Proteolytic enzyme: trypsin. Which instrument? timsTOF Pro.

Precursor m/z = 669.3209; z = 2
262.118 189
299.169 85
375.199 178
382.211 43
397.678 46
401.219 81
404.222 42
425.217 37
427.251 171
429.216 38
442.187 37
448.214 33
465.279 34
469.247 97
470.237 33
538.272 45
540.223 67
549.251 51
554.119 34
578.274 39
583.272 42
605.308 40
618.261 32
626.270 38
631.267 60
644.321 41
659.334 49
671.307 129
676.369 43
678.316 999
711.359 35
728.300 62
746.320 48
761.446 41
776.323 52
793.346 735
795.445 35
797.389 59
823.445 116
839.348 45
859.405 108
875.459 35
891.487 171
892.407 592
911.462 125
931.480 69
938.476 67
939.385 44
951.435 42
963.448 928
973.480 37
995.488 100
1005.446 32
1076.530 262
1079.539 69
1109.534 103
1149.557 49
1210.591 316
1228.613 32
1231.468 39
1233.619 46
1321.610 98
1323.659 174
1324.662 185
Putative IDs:
- FNIAVDPDYQR (prob. 0.99)
Modified residues: none
Calculated mass: 1336.6412 Da
Error: -10.4 ppm
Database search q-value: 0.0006
Termini: one end was not made by the enzyme
Order taken from the database: F1-N2, P7-R11
Explained peaks: 678.316: y5, 963.448: y8, 793.346: y6, 892.407: y7, 1076.530: y9, 262.118: b2, 375.199: b3, 299.169: int. NIA, 776.323: y6-17, 429.216: b4-17